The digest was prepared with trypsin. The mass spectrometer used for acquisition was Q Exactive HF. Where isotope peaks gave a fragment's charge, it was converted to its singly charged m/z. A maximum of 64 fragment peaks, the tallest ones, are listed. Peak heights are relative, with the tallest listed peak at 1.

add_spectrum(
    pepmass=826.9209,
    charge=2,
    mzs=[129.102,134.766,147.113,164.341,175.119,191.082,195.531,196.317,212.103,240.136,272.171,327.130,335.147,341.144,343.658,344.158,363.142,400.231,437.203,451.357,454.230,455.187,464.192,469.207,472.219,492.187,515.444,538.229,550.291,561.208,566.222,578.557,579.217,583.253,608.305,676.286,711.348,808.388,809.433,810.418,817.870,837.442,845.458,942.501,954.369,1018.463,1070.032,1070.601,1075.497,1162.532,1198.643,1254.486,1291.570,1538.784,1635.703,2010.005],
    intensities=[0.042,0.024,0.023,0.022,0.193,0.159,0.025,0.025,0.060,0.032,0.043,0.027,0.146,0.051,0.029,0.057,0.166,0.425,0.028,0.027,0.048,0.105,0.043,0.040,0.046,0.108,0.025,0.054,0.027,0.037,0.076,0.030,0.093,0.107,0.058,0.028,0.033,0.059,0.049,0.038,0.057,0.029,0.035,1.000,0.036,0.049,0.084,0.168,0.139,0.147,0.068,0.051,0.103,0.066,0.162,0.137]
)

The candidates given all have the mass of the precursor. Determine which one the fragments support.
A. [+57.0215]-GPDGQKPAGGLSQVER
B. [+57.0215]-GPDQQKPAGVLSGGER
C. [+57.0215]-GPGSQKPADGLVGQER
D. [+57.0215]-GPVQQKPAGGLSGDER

Choice B ([+57.0215]-GPDQQKPAGVLSGGER).

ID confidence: 85%
Interpreted peaks: 175.119 = y1 | 212.103 = b2 | 327.130 = b3 | 341.144 = internal PDQ | 344.158 = y3-NH3 | 455.187 = b4 | 469.207 = internal PDQQ | 566.222 = b5-NH3 | 583.253 = b5 | 711.348 = b6 | 808.388 = b7 | 845.458 = y9 | 942.501 = y10 | 1070.601 = y11 | 1198.643 = y12 | 1538.784 = y15